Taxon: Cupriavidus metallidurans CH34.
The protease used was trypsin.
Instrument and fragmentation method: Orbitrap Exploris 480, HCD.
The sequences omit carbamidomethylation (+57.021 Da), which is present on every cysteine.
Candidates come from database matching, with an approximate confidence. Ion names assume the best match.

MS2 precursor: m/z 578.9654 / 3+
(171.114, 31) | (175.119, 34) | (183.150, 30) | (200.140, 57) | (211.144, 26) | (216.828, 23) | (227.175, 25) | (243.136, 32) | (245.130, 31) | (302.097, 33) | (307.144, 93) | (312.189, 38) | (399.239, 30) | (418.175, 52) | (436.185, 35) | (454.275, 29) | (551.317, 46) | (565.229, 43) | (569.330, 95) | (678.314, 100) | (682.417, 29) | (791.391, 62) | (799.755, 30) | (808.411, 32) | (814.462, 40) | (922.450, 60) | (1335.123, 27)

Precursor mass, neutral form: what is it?
1733.874 Da, which is the difference m/z − 1.00728 multiplied by 3.

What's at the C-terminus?
K, lysine.

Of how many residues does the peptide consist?
Its length is 15 residues.

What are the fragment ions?
- 307.144: y2
- 436.185: y3
- 565.229: y4
- 678.314: y5
- 791.391: y6
- 922.450: y7
- 211.144: b2
- 312.189: b3
- 569.330: b6
- 682.417: b7
- 418.175: y3-H2O
- 551.317: b6-H2O
- 183.150: a2
- 171.114: int. VA
- 227.175: int. LL
- 243.136: int. LE
- 245.130: int. IM

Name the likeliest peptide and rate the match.
PITSVAIMMLLEECK
Confidence in the match: 0.99